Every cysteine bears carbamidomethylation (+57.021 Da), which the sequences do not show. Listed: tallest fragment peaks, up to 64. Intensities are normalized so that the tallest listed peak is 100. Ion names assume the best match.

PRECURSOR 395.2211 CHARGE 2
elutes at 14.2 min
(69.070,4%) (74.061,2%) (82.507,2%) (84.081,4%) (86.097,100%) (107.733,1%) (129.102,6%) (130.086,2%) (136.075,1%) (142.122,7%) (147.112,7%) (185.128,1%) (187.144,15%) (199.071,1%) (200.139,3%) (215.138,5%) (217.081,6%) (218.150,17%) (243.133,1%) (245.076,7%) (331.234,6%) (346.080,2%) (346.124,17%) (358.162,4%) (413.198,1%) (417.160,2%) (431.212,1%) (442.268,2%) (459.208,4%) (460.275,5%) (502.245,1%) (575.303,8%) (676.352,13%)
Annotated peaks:
| m/z | ion |
|---|---|
| 74.061 | imm T |
| 84.081 | imm K-NH3 |
| 86.097 | imm L/I |
| 129.102 | y1-H2O+ |
| 130.086 | y1-NH3+ |
| 147.112 | y1+ |
| 185.128 | internal IA |
| 187.144 | a2+ |
| 199.071 | internal TD-H2O |
| 200.139 | y2-H2O+ |
| 215.138 | b2+ |
| 217.081 | internal TD |
| 218.150 | y2+ |
| 243.133 | internal EI |
| 245.076 | internal DE |
| 331.234 | y3+ |
| 346.124 | internal TDE |
| 358.162 | internal DEI |
| 431.212 | a4+ |
| 442.268 | y4-H2O+ |
| 459.208 | b4+ |
| 460.275 | y4+ |
| 575.303 | y5+ |
| 676.352 | y6+ |
Best match: ITDEIAK (confidence 0.99)
Elemental formula: C34H60N8O13
Mass error: -0.4 ppm
Source protein: Sphingolipid long chain base-responsive protein PIL1 (ASPBRDRAFT_673367, A0A1L9UMG1)
Location: 150-156
Taxon: Aspergillus brasiliensis
Observed mass: 788.428 Da

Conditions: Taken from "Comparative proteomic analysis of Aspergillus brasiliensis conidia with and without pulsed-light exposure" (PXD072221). The sample comes from Aspergillus brasiliensis CBS 101740. Sample details: strain: CBS 101740; material: conidia; treatment: pulsed light; dose: 1.24 J/cm2. The peptides come from proteins digested with trypsin. MS used: Q Exactive HF.